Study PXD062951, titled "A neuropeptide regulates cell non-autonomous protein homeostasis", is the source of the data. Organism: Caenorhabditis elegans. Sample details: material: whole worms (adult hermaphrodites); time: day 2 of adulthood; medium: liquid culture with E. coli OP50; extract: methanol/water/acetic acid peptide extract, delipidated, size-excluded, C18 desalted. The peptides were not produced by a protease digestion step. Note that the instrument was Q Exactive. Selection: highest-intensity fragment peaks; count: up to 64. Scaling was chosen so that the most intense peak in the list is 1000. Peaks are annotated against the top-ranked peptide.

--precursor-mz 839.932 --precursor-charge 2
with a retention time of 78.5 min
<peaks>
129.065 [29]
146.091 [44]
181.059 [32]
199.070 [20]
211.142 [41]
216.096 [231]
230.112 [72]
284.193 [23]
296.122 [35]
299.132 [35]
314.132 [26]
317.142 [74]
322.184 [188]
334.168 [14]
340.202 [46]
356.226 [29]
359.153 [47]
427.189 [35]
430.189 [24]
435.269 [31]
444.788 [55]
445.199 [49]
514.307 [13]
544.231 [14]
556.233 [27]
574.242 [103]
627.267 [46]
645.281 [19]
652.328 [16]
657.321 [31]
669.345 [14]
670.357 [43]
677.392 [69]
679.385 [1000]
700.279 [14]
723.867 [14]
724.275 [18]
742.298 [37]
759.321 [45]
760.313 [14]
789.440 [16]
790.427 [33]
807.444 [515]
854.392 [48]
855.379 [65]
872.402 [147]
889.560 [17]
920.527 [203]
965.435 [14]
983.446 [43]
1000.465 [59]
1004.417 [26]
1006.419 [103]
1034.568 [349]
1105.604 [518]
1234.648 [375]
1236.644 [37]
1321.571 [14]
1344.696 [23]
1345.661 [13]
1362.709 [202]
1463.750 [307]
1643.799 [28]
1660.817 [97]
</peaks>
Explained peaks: y2 +RF at 322.184; y3 +I at 435.269; y5 +PF at 679.385; y6 +Q at 807.444; y7 +I at 920.527; y8 +N at 1034.568; y9 +A at 1105.604; y10 +E at 1234.648; y11 +Q at 1362.709; y12 +T at 1463.750; b2 +SQ at 216.096; b3 +T at 317.142; b4 +Q at 445.199; b5 +E at 574.242; b6 +A at 645.281; b7 +N at 759.321; b8 +I at 872.402; b9 +Q at 1000.465; y11-H2O at 1344.696; y12-NH3 2+ at 723.867; b2-NH3 at 199.070; b3-H2O at 299.132; b4-H2O at 427.189; b5-H2O at 556.233; b6-H2O at 627.267; b7-NH3 at 742.298; b8-H2O at 854.392; b8-NH3 at 855.379; internal QT at 230.112; internal TQE at 359.153; internal TQEA at 430.189; internal PFIR at 514.307
Peptide candidates:
* SQTQEANIQPFIRF (confidence 99%)
Molecular formula: C75H115N21O23 | Monoisotopic mass: 1677.8475 Da | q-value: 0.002 | Protein: Neuropeptide-Like Protein (nlp-51, Q22746) | Organism: Caenorhabditis elegans | Neutral mass: 1677.849 Da